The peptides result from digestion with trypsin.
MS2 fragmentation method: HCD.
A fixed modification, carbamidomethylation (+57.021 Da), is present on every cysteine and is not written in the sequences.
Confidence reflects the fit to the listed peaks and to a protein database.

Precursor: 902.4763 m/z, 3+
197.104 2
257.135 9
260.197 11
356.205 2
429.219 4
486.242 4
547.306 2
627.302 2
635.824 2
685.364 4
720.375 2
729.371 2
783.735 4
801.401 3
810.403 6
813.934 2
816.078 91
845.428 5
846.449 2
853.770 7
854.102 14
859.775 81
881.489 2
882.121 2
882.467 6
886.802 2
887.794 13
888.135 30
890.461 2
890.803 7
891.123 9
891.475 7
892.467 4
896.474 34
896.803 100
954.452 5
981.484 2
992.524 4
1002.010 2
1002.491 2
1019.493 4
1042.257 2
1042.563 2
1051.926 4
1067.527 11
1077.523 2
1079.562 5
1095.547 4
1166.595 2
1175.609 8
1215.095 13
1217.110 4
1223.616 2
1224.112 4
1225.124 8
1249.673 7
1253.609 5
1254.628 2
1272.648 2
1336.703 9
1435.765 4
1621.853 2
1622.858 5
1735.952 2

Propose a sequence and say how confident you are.
(carb)-GRVGSGSGRNLWVSGLSSTTRATDLK (prob. 0.99)

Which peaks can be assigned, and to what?
257.135 -> b2; 260.197 -> y2; 356.205 -> b3; 429.219 -> b9(2+); 486.242 -> b10(2+); 547.306 -> y5; 627.302 -> b12-NH3(2+); 635.824 -> b12(2+); 685.364 -> b13(2+); 720.375 -> b14-NH3(2+); 813.934 -> b16(2+); 896.474 -> p-H2O(3+); 896.803 -> p-NH3(3+); 954.452 -> b10-NH3; 992.524 -> y9; 1002.010 -> b20(2+); 1067.527 -> b11-NH3; 1079.562 -> y10; 1166.595 -> y23-H2O(2+); 1175.609 -> y23(2+); 1215.095 -> b24-NH3(2+); 1223.616 -> b24(2+); 1224.112 -> b24(2+)+i; 1225.124 -> y24(2+); 1249.673 -> y12; 1253.609 -> b12-NH3; 1336.703 -> y13; 1435.765 -> y14; 1621.853 -> y15

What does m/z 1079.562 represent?
Assignment for m/z 1079.562: y10, i.e. the last 10 residues (SSTTRATDLK), charge 1+.

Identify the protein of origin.
Scaffold attachment factor B2 (SAFB2, Q14151), residues 399 to 424.

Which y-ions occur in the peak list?
y2, y5, y9, y10, y12, y13, y14, y15, y23 and y24.

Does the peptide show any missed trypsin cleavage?
3; cleavage was missed after R2, R9 and R21.